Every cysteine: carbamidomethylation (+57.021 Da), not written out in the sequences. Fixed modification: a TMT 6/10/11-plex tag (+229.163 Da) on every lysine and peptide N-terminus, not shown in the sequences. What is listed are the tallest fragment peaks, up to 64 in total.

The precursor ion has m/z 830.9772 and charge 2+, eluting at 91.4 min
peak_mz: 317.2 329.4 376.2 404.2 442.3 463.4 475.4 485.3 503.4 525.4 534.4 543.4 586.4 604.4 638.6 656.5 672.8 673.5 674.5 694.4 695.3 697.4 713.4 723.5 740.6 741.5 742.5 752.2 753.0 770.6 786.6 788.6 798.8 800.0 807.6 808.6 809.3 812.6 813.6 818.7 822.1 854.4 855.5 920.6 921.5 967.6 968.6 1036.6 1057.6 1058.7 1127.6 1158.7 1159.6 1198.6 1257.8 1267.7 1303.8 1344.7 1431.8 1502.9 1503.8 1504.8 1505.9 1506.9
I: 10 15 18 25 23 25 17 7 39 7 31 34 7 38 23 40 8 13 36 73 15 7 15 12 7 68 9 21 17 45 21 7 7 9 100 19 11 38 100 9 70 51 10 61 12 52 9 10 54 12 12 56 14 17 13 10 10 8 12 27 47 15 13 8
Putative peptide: SSVTHLLCASK
Match confidence: very strong
Chemical formula: C66[13C]8H127N17[15N]2O21S; Mass error: +0.9 ppm; Share of listed intensity explained: 61%; Bonds covered: 9 of 10; Source protein: Sodium-coupled neutral amino acid symporter 2 (SLC38A2, Q96QD8); Position in protein: 396-406; Precursor neutral mass: 1659.940 Da; Order not shown by the fragments: S10-K11
Interpreted peaks: 317.2 = b1, 376.2 = a2 or y1, 404.2 = b2, 463.4 = y2, 475.4 = a3, 485.3 = b3-H2O, 503.4 = b3, 534.4 = y3, 586.4 = b4-H2O, 604.4 = b4, 672.8 = y10++, 694.4 = y4, 695.3 = y4 13C, 713.4 = a5, 723.5 = b5-H2O, 741.5 = b5, 742.5 = b5 13C, 807.6 = y5, 808.6 = y5 13C, 822.1 = precursor-H2O++, 854.4 = b6, 855.5 = b6 13C, 920.6 = y6, 921.5 = y6 13C, 967.6 = b7, 968.6 = b7 13C, 1057.6 = y7, 1058.7 = y7 13C, 1127.6 = b8, 1158.7 = y8, 1159.6 = y8 13C, 1198.6 = b9, 1257.8 = y9, 1267.7 = b10-H2O, 1344.7 = y10

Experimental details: Sample organism: Homo sapiens. Cleavage enzyme: trypsin. Note that the data were acquired on Orbitrap Fusion with CID fragmentation. Fragment tolerance: 0.5 m/z.